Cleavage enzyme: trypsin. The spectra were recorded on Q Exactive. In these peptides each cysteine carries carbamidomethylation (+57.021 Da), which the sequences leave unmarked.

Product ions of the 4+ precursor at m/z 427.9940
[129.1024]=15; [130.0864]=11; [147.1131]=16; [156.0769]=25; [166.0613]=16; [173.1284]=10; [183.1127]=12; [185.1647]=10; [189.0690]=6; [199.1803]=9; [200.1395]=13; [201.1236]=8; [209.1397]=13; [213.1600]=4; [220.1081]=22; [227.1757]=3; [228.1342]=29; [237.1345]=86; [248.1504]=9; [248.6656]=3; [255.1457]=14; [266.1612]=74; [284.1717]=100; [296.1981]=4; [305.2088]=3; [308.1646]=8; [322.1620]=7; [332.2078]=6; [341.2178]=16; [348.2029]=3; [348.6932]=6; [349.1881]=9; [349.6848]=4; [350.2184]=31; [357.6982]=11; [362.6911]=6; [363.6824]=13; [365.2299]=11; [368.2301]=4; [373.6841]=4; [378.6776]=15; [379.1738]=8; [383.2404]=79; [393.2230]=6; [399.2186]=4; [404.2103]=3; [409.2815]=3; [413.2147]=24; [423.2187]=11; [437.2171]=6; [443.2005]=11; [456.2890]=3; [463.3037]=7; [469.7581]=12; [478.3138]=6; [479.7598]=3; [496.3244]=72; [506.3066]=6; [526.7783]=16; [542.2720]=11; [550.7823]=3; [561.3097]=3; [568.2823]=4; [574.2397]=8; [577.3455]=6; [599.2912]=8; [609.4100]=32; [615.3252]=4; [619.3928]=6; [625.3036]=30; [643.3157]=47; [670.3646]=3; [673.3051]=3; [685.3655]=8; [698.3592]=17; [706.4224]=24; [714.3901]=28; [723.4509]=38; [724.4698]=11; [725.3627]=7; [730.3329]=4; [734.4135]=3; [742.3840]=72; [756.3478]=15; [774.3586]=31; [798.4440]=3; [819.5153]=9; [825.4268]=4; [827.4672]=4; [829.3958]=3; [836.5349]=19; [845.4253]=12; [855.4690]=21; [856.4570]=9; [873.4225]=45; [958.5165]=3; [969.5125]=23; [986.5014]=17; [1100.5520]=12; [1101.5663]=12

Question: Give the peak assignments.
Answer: 129.1024 = y1-H2O, 130.0864 = y1-NH3, 147.1131 = y1, 189.0690 = b2, 248.6656 = y4++, 266.1612 = y2-H2O, 284.1717 = y2, 305.2088 = y5++, 341.2178 = int. LNL, 350.2184 = int. LVH, 365.2299 = y3-H2O, 378.6776 = b7-H2O++, 379.1738 = b7-NH3++, 383.2404 = y3, 437.2171 = b8++, 443.2005 = int. GNDR, 456.2890 = int. RVTV, 463.3037 = int. LLVH, 478.3138 = y4-H2O, 496.3244 = y4, 542.2720 = b10-NH3++, 550.7823 = b10++, 574.2397 = b5, 609.4100 = y5, 673.3051 = b6, 706.4224 = y6-NH3, 723.4509 = y6, 756.3478 = b7-H2O, 774.3586 = b7, 819.5153 = y7-NH3, 836.5349 = y7, 845.4253 = a8, 873.4225 = b8, 958.5165 = a9, 986.5014 = b9, 1100.5520 = b10, 1101.5663 = b10 M+1

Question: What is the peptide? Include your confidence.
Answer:
1) MGNDRVTVLNLLVHK [0.99]

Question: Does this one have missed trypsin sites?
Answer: Missed cleavage count: 1; located after R5.

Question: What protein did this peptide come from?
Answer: Large ribosomal subunit protein uL3 (rplC, P9WH87), residues 170 to 184.